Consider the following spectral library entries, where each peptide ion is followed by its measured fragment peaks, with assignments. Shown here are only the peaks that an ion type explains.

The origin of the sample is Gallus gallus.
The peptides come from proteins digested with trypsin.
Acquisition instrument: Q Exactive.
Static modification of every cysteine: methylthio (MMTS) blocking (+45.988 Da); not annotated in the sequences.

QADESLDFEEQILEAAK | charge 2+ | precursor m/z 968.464
101.071	36	a1
147.113	55	y1
172.108	45	a2
218.150	32	y2
289.187	59	y3
298.103	52	b3-NH3
418.230	60	y4
514.181	28	b5-NH3
531.304	67	y5
644.401	32	y6
901.502	37	y8
959.457	67	precursor-H2O(2+)
1030.542	45	y9
1177.614	70	y10
1292.635	100	y11
1405.712	39	y12
1492.747	46	y13
ID confidence: 99%

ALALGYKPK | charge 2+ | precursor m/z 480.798
129.101	100	y1-H2O
136.075	86	imm. Y
147.113	22	y1
185.127	96	b2
226.156	9	y2-H2O
242.150	12	int. ALG
244.166	30	y2
256.165	24	b3
592.343	35	y5
705.430	20	y6
776.464	33	y7
ID confidence: 99%

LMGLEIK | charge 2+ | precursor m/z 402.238
102.055	13	imm. E
104.053	25	imm. M
129.101	44	y1-H2O
143.118	42	int. GL-CO
147.112	53	y1
171.112	75	int. GL
189.069	15	int. MG
217.137	100	a2
245.131	8	b2
260.197	73	y2
300.156	84	int. GLE
302.154	30	b3
371.229	31	y3-H2O
389.240	16	y3
431.197	40	int. MGLE
559.346	97	y5
690.385	66	y6
ID confidence: 99%